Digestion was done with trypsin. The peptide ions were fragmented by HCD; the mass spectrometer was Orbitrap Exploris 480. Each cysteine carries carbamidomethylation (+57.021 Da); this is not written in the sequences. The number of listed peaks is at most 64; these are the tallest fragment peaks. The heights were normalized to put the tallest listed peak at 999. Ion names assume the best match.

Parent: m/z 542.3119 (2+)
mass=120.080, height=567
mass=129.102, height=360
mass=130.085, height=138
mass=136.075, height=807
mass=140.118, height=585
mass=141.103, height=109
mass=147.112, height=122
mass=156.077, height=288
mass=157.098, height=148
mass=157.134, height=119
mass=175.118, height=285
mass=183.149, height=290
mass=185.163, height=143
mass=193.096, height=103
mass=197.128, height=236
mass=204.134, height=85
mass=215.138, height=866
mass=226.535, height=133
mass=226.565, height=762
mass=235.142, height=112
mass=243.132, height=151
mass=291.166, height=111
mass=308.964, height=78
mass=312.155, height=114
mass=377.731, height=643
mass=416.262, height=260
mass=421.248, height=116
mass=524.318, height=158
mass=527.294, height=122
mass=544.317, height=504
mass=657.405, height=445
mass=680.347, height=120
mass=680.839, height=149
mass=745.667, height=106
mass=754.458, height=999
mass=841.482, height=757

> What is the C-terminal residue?
R, that is, arginine.

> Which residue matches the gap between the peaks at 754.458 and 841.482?
A gap of 87.024 fits serine (S), residue mass 87.032.

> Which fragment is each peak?
175.12 = y1 | 215.14 = a2 | 243.13 = b2 | 312.16 = b3-H2O | 377.73 = y6(2+) | 416.26 = y3 | 421.25 = y7(2+) | 527.29 = y4-NH3 | 544.32 = y4 | 657.41 = y5 | 754.46 = y6 | 841.48 = y7

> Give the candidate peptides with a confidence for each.
ELSPLQQLR
Reliability: very strong

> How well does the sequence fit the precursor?
Theoretical m/z = 542.3115, thus error = +0.8 ppm.

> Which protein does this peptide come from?
Pyrophosphate--fructose 6-phosphate 1-phosphotransferase subunit alpha 1 (PFP-ALPHA1, Q9SYP2), residues 10 to 18 (other genes whose proteins hold it: 2).

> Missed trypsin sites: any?
No, none.

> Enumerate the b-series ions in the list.
b2.